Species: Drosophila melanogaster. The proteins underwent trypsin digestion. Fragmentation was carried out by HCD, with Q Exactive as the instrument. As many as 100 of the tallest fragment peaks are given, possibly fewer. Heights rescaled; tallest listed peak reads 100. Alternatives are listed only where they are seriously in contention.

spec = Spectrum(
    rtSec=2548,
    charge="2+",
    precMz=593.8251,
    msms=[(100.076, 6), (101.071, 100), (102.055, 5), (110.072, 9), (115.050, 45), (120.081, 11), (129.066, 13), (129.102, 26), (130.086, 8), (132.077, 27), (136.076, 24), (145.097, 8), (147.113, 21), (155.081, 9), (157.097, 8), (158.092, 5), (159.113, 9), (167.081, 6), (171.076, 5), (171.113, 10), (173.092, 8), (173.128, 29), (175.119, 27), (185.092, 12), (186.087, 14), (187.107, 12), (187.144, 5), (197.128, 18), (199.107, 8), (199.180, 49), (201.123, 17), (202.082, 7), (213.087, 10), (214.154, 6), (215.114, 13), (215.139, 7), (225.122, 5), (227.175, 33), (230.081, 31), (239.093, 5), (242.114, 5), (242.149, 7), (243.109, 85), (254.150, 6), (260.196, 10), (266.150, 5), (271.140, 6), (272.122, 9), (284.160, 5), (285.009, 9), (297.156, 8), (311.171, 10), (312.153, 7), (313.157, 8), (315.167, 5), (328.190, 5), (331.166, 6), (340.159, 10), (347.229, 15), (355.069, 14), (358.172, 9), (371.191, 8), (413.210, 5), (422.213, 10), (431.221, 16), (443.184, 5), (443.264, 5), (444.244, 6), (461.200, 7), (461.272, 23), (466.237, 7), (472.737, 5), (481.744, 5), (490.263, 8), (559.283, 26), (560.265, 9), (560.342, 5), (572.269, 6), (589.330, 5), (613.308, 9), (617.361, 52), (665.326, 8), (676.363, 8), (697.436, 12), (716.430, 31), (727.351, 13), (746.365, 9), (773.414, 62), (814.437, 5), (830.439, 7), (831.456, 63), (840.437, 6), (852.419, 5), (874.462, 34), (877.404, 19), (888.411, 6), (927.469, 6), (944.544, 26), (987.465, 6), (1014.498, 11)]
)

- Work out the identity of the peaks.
  101.071 [immonium Q], 243.109 [b3], 831.456 [y8], 617.361 [y6], 115.050 [b2], 716.430 [y7], 944.544 [y9], 129.102 [y1-H2O], 461.272 [y4], 147.113 [y1], 347.229 [y3], 215.114 [a3], 260.196 [y2], 272.122 [int(DVG)], 358.172 [int(GVNS)], 130.086 [y1-NH3], 371.191 [int(DVGV)], 297.156 [int(NSI-H2O)], 444.244 [y4-NH3], 271.140 [int(GVN)], 814.437 [y8-NH3], 328.190 [int(IDV)], 315.167 [int(NSI)], 560.342 [y5], 443.264 [y4-H2O]

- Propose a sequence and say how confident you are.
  {"GGQIDVGVNSIK": "confident, 99%"}

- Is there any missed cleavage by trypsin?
  No missed cleavages.

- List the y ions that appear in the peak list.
  y1, y2, y3, y4, y5, y6, y7, y8 and y9.